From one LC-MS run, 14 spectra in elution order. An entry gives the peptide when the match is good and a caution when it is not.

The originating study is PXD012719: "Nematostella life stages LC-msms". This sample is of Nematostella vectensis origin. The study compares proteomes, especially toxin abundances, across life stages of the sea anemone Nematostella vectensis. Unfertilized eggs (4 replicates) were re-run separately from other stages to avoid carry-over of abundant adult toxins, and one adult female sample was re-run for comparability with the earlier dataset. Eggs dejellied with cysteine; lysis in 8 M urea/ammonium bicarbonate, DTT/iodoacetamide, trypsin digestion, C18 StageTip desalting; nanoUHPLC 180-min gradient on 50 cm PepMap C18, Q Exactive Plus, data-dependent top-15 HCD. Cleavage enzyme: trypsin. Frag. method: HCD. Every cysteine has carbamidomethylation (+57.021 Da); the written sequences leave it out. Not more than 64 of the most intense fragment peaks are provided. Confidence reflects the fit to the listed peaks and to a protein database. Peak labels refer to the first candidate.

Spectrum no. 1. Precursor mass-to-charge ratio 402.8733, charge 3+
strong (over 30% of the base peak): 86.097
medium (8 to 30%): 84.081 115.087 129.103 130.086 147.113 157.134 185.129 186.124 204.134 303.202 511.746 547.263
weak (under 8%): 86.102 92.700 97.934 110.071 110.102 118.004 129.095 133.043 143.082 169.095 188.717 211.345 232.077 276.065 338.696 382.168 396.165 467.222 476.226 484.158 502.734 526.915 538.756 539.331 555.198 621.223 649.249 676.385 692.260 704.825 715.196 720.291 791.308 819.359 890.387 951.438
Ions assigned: y1 147.113, y2 204.134, y3 303.202, y5 539.331, y6 676.385, y6++ 338.696, y8 951.438, y8++ 476.226, y9++ 511.746, y10++ 547.263, b2 185.129, y1-H2O 129.103, y1-NH3 130.086, y2-H2O 186.124, y8-H2O++ 467.222, y9-H2O++ 502.734, y10-NH3++ 538.756, a2 157.134, internal AA-CO 115.087, internal AA 143.082, internal AC 232.077, internal CD 276.065, internal ACDH 484.158, imm(K-NH3) 84.081, imm(L/I) 86.097, imm(H) 110.071, imm(C(cam)) 133.043
Peptide: IAACDHHVVGK (confidence 99%)
Mass error: +0.5 ppm | Source protein: Peptidase C1A papain C-terminal domain-containing protein (NEMVEDRAFT_v1g191860, A7SNX0) | Observed mass: 1205.598 Da

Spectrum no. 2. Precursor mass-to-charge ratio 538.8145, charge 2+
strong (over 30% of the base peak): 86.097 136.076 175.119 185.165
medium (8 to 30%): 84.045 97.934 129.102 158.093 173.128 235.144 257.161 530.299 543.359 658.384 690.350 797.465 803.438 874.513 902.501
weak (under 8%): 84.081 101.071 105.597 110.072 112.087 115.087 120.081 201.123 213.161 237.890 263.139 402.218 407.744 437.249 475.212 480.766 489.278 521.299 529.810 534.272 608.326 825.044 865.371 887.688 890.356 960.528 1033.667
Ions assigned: y1 175.119, y5 543.359, y6 658.384, y7++ 407.744, y8++ 489.278, b2 263.139, b4 534.272, b6 690.350, b7 803.438, b7++ 402.218, b8 902.501, y1-NH3 158.093, y2-NH3 257.161, y7-NH3 797.465, y8-NH3 960.528, y8-NH3++ 480.766, a2 235.144, a8 874.513, precursor-H2O++ 529.810, precursor-NH3++ 530.299, internal VL-CO 185.165, internal VL 213.161, imm(L/I) 86.097, imm(R-NH3) 112.087, imm(Y) 136.076
Peptide: VYRDGVLVR (confidence 99%)
Mass error: +0.6 ppm | Source protein: 3-keto-disaccharide hydrolase domain-containing protein (NEMVEDRAFT_v1g246689, A7SQ30) | Observed mass: 1075.614 Da

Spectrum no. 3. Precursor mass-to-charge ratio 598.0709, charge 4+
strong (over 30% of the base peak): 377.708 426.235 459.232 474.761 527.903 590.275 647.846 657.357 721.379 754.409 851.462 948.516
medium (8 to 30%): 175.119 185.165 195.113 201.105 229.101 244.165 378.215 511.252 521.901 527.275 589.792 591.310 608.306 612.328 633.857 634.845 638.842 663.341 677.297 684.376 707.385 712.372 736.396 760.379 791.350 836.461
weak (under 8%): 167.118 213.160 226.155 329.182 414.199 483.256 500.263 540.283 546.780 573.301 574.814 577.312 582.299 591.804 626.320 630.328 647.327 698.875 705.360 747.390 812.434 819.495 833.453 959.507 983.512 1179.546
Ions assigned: y2 244.165, y7 657.357, y7++ 329.182, y8 754.409, y8++ 377.708, y9 851.462, y9++ 426.235, y10 948.516, y10++ 474.761, b4 459.232, b6 684.376, b11++ 527.275, b13++ 612.328, b14++ 647.846, b15++ 721.379, y2-H2O 226.155, y8-H2O 736.396, y9-H2O 833.453, b12-H2O++ 574.814, b14-H2O++ 638.842, internal PP-CO 167.118, internal PP 195.113, internal PGSTA 414.199, internal PAGGSI 483.256, internal PPGSTA 511.252
Peptide: STNRPKPAGGSIGAFPPPPGSTAPK (confidence 90%)
Mass error: -0.2 ppm | Source protein: NECAP PHear domain-containing protein (NEMVEDRAFT_v1g171064, A7SIZ0) | Observed mass: 2388.254 Da

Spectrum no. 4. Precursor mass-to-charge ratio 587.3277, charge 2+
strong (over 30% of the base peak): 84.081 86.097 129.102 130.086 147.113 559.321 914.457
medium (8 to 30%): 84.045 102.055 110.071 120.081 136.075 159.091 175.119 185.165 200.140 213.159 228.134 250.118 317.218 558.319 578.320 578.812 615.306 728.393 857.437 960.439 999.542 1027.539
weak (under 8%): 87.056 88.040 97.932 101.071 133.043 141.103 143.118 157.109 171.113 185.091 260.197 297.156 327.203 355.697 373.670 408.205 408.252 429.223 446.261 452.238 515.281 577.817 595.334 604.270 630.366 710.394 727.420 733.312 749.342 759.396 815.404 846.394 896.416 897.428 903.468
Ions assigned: y1 147.113, y2 260.197, y3 317.218, y4 446.261, b5 615.306, b6 728.393, b7 857.437, b7++ 429.223, b8 914.457, b9 1027.539, y1-H2O 129.102, y1-NH3 130.086, y9-H2O 999.542, b6-H2O++ 355.697, b8-NH3 897.428, precursor-H2O++ 578.320, precursor-NH3++ 578.812, internal GI-CO 143.118, internal GI 171.113, imm(E-H2O) 84.045, imm(K-NH3) 84.081, imm(L/I) 86.097, imm(E) 102.055
Peptide: REEVTLEGIK (confidence 85%); RDELTLEGIK (confidence 10%)
More than one sequence is compatible with the scan.
Mass error: +0.6 ppm | Observed mass: 1172.641 Da

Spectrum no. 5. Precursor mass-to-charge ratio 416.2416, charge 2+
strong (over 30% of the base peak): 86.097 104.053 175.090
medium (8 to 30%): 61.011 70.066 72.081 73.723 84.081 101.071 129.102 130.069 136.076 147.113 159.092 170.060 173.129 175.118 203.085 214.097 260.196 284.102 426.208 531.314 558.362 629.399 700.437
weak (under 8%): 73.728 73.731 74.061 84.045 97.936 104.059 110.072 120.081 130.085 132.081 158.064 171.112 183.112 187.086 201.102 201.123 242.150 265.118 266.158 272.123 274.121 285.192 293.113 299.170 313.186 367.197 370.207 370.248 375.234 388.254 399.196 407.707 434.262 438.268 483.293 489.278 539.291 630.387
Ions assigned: y1 147.113, y2 260.196, y3 388.254, y5 558.362, y6 629.399, y7 700.437, b2 203.085, b3 274.121, y1-H2O 129.102, y1-NH3 130.085, y3-H2O 370.248, a2 175.090, internal GL 171.112, internal LQ 242.150, internal GLQ 299.170, internal AAGL 313.186, internal AGLQ 370.207, imm(Q-NH3) 84.045, imm(K-NH3) 84.081, imm(L/I) 86.097, imm(Q) 101.071, imm(M) 104.053
Peptide: MAAGLQLK (confidence 99%)
Mass error: +0.3 ppm | Source protein: Importin N-terminal domain-containing protein (NEMVEDRAFT_v1g182805, A7RWP4) | Observed mass: 830.469 Da

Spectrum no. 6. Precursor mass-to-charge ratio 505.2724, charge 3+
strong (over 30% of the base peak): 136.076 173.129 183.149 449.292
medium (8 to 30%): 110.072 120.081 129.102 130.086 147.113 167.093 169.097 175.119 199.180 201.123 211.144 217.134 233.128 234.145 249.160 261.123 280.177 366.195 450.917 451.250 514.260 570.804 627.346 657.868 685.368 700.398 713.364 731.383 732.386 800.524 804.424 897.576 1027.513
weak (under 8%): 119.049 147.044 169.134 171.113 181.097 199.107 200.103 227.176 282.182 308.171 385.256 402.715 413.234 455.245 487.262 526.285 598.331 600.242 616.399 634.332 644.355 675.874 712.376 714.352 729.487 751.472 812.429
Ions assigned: y1 147.113, y2 234.145, y5 598.331, y6 712.376, y7++ 413.234, y9 1027.513, y9++ 514.260, y10++ 570.804, y11++ 627.346, y12++ 675.874, y12+++ 450.917, b2 261.123, y1-H2O 129.102, y1-NH3 130.086, a2 233.128, internal PLLSD 526.285, imm(H) 110.072, imm(Y) 136.076, y12+++ isotope 451.250
Peptide: YPLLSDINHQVSK (confidence 99%)
Mass error: +1.1 ppm | Observed mass: 1512.795 Da
Further peaks fit a co-eluting peptide: IPAIKDIIK [z=2] - b2 211.144, b3 282.182, y5 616.399, y6 729.487, b7 751.472, y7 800.524, y8 897.576

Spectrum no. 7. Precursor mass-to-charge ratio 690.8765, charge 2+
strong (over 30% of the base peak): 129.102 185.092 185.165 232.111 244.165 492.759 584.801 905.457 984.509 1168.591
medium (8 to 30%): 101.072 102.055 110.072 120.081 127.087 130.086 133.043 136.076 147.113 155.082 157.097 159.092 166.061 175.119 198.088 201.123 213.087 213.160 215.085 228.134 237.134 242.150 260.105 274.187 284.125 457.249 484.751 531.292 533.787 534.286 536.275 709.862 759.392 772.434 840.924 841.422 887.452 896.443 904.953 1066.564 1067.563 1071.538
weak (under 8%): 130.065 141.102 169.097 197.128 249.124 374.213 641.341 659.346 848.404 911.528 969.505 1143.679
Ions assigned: y1 175.119, y2 274.187, y4 531.292, y5 659.346, y6 772.434, y7 887.452, y8 984.509, y8++ 492.759, y9 1071.538, y9++ 536.275, y10 1168.591, y10++ 584.801, y11++ 641.341, b2 213.160, a2 185.165, imm(Q) 101.072, imm(E) 102.055
Peptide: VLPSPDLQQEVR (confidence 99%)
Mass error: -1.8 ppm | Source protein: Importin N-terminal domain-containing protein (NEMVEDRAFT_v1g248390, A7T0R7) | Observed mass: 1379.738 Da

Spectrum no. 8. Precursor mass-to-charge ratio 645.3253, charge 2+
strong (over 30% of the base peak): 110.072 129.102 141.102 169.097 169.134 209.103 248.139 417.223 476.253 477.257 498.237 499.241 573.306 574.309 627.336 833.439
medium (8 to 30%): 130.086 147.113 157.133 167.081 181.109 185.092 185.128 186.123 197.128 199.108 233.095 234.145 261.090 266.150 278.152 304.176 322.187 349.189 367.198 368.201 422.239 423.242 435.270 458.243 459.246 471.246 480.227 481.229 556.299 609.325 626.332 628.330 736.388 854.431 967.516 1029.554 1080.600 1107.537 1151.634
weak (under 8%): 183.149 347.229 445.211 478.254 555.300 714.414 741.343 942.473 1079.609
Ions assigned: y1 147.113, y6 736.388, y7 833.439, y7++ 417.223, y9 1029.554, b2 261.090, y1-H2O 129.102, y1-NH3 130.086, y8-NH3++ 458.243, a2 233.095
Peptide: EMPVPPVYTEK (confidence 90%)
Mass error: -1.0 ppm | Source protein: Amidase domain-containing protein (NEMVEDRAFT_v1g188563, A7SDJ7) | Observed mass: 1288.636 Da

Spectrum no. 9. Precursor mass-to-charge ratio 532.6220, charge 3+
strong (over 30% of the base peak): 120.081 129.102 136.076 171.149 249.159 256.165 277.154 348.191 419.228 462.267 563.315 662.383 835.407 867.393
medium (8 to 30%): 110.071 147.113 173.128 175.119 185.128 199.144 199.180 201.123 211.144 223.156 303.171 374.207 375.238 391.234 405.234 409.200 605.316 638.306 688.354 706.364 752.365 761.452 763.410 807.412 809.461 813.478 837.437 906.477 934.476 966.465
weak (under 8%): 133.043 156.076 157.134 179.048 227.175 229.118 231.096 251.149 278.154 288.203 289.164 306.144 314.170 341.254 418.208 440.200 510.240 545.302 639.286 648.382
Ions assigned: y1 175.119, y2 288.203, y3 375.238, y4 462.267, y5 563.315, y6 662.383, y7 761.452, b5 605.316, b6 706.364, b7 835.407, b7++ 418.208, b8 934.476, y5-H2O 545.302, b6-H2O 688.354, b7-H2O++ 409.200, a7 807.412, a8 906.477, imm(F) 120.081
Peptide: FRGPFTEVVTSSLR (confidence 99%)
Mass error: -1.6 ppm | Source protein: MSP domain-containing protein (NEMVEDRAFT_v1g111113, A7SAN7) | Observed mass: 1594.844 Da
Further peaks fit a co-eluting peptide: VVDLETMMK [z=2] - y1 147.113, b2 199.144, y2 278.154, b3 314.170, y4 510.240, y5 639.286, y6 752.365, y7 867.393, y8 966.465

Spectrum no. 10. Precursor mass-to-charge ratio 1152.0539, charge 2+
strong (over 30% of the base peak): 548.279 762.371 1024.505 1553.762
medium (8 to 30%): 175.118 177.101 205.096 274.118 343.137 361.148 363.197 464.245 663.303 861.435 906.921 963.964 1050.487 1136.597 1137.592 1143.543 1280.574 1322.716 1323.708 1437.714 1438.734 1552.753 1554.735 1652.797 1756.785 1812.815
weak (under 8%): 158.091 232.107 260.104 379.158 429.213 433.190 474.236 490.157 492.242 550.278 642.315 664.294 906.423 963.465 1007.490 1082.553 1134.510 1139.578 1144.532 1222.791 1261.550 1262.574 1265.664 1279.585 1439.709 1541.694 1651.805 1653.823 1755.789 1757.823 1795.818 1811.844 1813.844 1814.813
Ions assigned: y1 175.118, y3 363.197, y5 548.279, y6 663.303, y7 762.371, y8 861.435, y9 1024.505, y10 1137.592, y11 1265.664, y12 1322.716, y13 1437.714, y14 1552.753, y15 1651.805, y16 1811.844, y16++ 906.423, b2 205.096, b4 379.158, b5 492.242, b12 1279.585, b16 1755.789, b17 1812.815, b17++ 906.921, y1-NH3 158.091, y9-NH3 1007.490, b3-H2O 274.118, b4-H2O 361.148, b5-H2O 474.236, b12-NH3 1262.574, b17-NH3 1795.818, a2 177.101, a5 464.245, precursor-NH3++ 1143.543, internal CV 260.104, internal CVDD 490.157, y14 isotope 1553.762
Peptide: GFSSLCVDDGKIYVVDGQTSR (confidence 99%)
Mass error: +1.4 ppm | Source protein: Uncharacterized protein (NEMVEDRAFT_v1g245614, A7SJ78) | Observed mass: 2302.093 Da

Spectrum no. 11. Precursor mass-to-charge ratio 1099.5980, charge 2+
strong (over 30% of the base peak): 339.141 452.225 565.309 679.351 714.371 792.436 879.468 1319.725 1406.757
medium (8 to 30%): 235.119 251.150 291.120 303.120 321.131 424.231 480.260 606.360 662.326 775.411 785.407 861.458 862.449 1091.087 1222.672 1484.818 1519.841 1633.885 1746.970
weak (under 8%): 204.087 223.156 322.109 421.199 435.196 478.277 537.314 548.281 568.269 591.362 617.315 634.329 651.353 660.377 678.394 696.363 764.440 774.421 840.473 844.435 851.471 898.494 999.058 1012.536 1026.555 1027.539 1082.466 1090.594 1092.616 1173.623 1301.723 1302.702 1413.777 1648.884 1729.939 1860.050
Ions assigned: y3 480.260, y4 617.315, y5 714.371, y6 785.407, y7 898.494, y8 1012.536, y10 1222.672, y11 1319.725, y12 1406.757, y13 1519.841, y14 1633.885, y15 1746.970, y16 1860.050, y17++ 999.058, b3 339.141, b4 452.225, b5 565.309, b6 679.351, b7 792.436, b8 879.468, b13 1413.777, b14 1484.818, y11-NH3 1302.702, y15-NH3 1729.939, b3-H2O 321.131, b4-NH3 435.196, b5-NH3 548.281, b6-NH3 662.326, b7-H2O 774.421, b7-NH3 775.411, b8-H2O 861.458, b8-NH3 862.449, a4 424.231, a5 537.314, a6 651.353, a7 764.440, a8 851.471, precursor-H2O++ 1090.594, precursor-NH3++ 1091.087, internal HI-CO 223.156, internal PH 235.119, internal HI 251.150, internal PHW 421.199, internal HILN 478.277, internal PHWF 568.269, internal PPLNLA 606.360
Peptide: NSHILNLSPPLNLAPHWFK (confidence 99%)
Mass error: +0.8 ppm | Source protein: Hydroxysteroid dehydrogenase-like protein 2 (NEMVEDRAFT_v1g184356, A7S138) | Observed mass: 2197.181 Da

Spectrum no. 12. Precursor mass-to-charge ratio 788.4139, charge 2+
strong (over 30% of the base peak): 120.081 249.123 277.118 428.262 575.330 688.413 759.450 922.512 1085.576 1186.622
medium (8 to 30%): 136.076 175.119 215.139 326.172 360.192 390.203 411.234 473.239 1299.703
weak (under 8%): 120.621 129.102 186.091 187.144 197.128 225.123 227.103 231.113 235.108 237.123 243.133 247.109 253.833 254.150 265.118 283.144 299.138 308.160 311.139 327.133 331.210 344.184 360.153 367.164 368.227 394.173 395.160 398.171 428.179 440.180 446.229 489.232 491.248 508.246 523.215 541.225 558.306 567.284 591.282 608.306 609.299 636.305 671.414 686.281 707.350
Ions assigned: y1 175.119, y3 331.210, y4 428.262, y5 575.330, y6 688.413, y7 759.450, y8 922.512, y9 1085.576, y10 1186.622, y11 1299.703, b2 277.118, b3 390.203, b4 491.248, y4-NH3 411.234, y5-NH3 558.306, b4-H2O 473.239, b5-H2O 636.305, a2 249.123, internal LT-CO 187.144, internal LT-H2O 197.128, internal LT 215.139, internal EL-H2O 225.123, internal YA 235.108, internal TY-CO 237.123, internal EL 243.133, internal TY-H2O 247.109, internal PGV 254.150, internal TY 265.118, internal YY-CO 299.138, internal YY 327.133, internal YYA 398.171, internal TYY 428.179, imm(F) 120.081, imm(Y) 136.076
Peptide: FELTYYALFPGVR (confidence 99%)
Mass error: -0.0 ppm | Source protein: Argininosuccinate synthase (NEMVEDRAFT_v1g173898, A7SSL8) | Observed mass: 1574.813 Da

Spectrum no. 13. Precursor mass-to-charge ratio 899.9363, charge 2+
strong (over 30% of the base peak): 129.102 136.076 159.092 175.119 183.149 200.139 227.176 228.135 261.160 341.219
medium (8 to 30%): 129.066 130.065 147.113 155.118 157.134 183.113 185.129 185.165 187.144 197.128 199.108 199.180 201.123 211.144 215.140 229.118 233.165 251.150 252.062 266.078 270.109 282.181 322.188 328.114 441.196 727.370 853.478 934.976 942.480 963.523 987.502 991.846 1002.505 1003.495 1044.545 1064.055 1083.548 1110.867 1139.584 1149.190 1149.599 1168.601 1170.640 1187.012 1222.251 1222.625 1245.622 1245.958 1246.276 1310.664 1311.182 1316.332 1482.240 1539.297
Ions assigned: y1 147.113, y6 727.370, y8 1002.505, y1-H2O 129.102, imm(Y) 136.076
Peptide: EQPDDIVQFAAQYFK (confidence 60%)
Observed mass: 1797.858 Da

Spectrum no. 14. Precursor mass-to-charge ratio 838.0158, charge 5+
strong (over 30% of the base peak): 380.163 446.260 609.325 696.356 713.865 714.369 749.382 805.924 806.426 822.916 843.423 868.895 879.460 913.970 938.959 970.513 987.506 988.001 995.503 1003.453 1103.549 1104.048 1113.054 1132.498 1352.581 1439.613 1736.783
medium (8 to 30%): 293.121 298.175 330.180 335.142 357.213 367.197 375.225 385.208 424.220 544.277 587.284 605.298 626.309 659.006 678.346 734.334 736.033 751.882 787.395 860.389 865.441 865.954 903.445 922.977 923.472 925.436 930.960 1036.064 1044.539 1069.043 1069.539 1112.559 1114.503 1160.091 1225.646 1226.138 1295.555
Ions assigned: y3 375.225, y4 446.260, y5 609.325, y6 696.356, y7 843.423, y8 1003.453, y9 1132.498, y10 1295.555, y11 1352.581, y12 1439.613, y15 1736.783, y15++ 868.895, y16++ 925.436, b3 380.163, b16++ 903.445, b17++ 938.959, b17+++ 626.309, b18++ 995.503, b19++ 1069.043, b20++ 1112.559, b22++ 1225.646, y3-H2O 357.213, y6-H2O 678.346, y15-NH3++ 860.389, b20-H2O++ 1103.549, b20-NH3++ 1104.048, b21-H2O++ 1160.091, internal LPS 298.175, internal PSIS 385.208, internal PGFIE 544.277, b19++ isotope 1069.539, b20++ isotope 1113.054, b22++ isotope 1226.138
Peptide: TMFPGFIEPHQHAIQAAIFSILPSISGYECFSYAEVK (confidence 99%)
Mass error: +1.1 ppm | Observed mass: 4185.043 Da